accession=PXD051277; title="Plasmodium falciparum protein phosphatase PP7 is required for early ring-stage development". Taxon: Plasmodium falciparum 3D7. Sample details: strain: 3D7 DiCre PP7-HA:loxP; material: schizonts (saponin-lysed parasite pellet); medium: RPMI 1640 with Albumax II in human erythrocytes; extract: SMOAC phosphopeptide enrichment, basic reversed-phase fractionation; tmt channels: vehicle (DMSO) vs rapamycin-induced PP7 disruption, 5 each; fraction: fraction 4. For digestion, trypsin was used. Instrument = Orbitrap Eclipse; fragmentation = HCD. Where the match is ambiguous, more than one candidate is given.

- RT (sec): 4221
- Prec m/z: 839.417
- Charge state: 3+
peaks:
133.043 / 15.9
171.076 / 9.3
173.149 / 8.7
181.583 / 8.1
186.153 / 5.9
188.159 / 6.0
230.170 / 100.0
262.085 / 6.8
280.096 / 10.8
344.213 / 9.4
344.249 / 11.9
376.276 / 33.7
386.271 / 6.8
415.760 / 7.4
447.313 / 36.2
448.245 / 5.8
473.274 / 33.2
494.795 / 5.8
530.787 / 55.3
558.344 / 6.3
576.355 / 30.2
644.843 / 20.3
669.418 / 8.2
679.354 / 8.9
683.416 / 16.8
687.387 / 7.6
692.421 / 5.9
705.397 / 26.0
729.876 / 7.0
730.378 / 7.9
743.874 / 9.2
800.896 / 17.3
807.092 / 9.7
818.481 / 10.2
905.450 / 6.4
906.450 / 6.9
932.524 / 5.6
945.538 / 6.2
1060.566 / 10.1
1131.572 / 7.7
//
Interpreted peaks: y1 +K(tmt) = 376.276, y2 +A = 447.313, y3 +E = 576.355, y4 +E = 705.397, y5 +L = 818.481, y6 +N = 932.524, b1 +(tmt)-N = 344.213, b3 2+ +K(tmt)E = 415.760, b4 +D = 945.538, b4 2+ = 473.274, b5 +D = 1060.566, b5 2+ = 530.787, b7 2+ +LD = 644.843, y3-H2O = 558.344, y4-H2O = 687.387, b8-H3PO4 2+ = 679.354, b9-H3PO4 2+ = 743.874, b10-H3PO4 2+ = 800.896, intact tag = 230.170
Best candidate: (tmt)-NK(tmt)EDDLDS(ph)ENLEEAK(tmt)
Confidence: 99%
Mods: a TMT 6/10/11-plex tag on the N-terminus, a TMT 6/10/11-plex tag on K2, phosphorylation on S8 and a TMT 6/10/11-plex tag on K15; Matched intensity: 71%; Protein match: Uncharacterized protein (PF3D7_1345400, A0A5K1K9F6); Protein positions: 1133-1147; Organism: Plasmodium falciparum; Observed mass: 2515.229 Da; Residues the ladder does not order: K2-E3, L6-D7, S8-E9